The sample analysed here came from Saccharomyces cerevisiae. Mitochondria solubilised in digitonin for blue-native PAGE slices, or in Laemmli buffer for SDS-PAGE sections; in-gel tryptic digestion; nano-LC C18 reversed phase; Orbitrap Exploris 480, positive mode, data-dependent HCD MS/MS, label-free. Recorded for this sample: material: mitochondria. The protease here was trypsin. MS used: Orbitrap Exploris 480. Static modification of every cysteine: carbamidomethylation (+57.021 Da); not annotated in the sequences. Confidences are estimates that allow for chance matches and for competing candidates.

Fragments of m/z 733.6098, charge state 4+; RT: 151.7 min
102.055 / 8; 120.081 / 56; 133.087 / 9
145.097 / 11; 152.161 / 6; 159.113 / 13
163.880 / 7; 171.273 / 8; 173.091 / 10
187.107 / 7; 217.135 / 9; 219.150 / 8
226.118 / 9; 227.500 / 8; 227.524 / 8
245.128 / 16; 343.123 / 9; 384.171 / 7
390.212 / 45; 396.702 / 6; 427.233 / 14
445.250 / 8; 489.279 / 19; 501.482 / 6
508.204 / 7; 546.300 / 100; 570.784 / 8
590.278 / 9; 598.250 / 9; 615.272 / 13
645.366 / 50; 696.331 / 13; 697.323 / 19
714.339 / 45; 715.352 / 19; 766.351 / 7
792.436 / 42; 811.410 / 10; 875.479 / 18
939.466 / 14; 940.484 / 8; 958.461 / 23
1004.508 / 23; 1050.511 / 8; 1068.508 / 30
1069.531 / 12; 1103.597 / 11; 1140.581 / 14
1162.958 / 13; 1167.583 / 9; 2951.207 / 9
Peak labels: 546.300 [y6]; 120.081 [Imm-F]; 645.366 [y7]; 390.212 [y4]; 714.339 [b8]; 792.436 [y8]; 1068.508 [y10]; 1004.508 [y10-CH4SO]; 958.461 [b10]; 697.323 [b8-NH3]; 489.279 [y5]; 245.128 [y2-NH3]; 1140.581 [b12-H2O]; 939.466 [y9]; 696.331 [b8-H2O]; 159.113 [internal SV-CO]; 615.272 [b7]; 145.097 [a2]; 173.091 [b2]; 598.250 [b7-NH3]; 226.118 [b3-H2O]; 1167.583 [y11]; 1050.511 [y10-H2O]; 102.055 [Imm-E]; 187.107 [internal SV]
Peptide: ATAGEANVPFLSVSGSEFVEM[Oxidation]FVGVGASR (90%)
Modifications: oxidation on M21 | Chemical formula: C129H199N33O43S | Calculated mass: 2930.4120 Da | Error: -0.7 ppm | Share of listed intensity explained: 71% | Bond coverage: 12 of 28 | Protein match: Mitochondrial inner membrane m-AAA protease component YTA10 (AFG3, P39925) | Residues: 340-368 | Protein's organism: Saccharomyces cerevisiae | Stretches of unproven order: A1-T2, A3-N7, P9-F10, L11-F18, G26-R29